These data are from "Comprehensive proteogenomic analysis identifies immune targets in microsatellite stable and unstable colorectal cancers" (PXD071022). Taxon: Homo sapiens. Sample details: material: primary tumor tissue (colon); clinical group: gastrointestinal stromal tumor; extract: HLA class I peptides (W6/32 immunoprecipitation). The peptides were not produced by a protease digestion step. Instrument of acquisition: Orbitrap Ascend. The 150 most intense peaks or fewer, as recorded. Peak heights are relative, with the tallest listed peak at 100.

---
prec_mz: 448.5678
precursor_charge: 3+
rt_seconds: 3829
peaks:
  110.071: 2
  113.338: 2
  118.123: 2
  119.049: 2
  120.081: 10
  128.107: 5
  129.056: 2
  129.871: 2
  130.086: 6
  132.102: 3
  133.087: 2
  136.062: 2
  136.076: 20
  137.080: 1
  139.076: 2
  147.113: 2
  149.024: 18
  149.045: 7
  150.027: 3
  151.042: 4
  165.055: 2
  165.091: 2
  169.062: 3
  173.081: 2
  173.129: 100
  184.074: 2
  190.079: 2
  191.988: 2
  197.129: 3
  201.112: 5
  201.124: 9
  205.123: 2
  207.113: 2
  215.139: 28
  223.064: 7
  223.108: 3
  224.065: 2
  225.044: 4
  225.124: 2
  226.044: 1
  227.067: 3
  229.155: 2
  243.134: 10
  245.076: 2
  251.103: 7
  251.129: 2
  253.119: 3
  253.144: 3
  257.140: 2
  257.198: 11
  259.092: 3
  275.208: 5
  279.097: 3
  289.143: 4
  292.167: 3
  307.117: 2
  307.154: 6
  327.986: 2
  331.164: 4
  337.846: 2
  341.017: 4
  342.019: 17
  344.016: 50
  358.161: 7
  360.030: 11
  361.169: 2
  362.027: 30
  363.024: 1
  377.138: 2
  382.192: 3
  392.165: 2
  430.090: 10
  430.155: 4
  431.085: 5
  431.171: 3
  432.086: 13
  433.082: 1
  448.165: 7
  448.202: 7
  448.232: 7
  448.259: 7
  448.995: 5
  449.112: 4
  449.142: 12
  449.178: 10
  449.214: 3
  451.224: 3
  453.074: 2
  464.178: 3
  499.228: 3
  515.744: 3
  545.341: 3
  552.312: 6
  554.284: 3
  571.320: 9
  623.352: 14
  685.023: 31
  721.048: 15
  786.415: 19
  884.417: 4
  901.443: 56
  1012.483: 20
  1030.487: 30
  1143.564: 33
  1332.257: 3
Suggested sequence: SILEDYANYKK (99%)
Modifications: none; Molecular formula: C61H94N14O20; Calculated mass: 1342.6769 Da; Explained intensity: 48%; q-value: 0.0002; Source protein: Mortality factor 4-like protein 1 (MORF4L1, Q9UBU8); Location: 231-241; Observed mass: 1342.682 Da
Matched peaks: 173.129 a2, 901.443 y7, 1143.564 y9, 1030.487 y8, 215.139 LE-CO internal, 136.076 Y immonium, 1012.483 y8-H2O, 786.415 y6, 623.352 y5, 257.198 y2-H2O, 243.134 LE internal, 201.124 b2, 358.161 LED internal, 251.103 DY-CO internal, 130.086 y1-NH3, 552.312 y4, 275.208 y2, 884.417 y7-NH3, 451.224 y7^2, 292.167 YK internal, 279.097 DY internal, 227.067 ED-H2O internal, 515.744 y8^2, 464.178 DYAN internal, 245.076 ED internal, 147.113 y1, 225.124 LE-H2O internal, 137.080 Y immonium M+1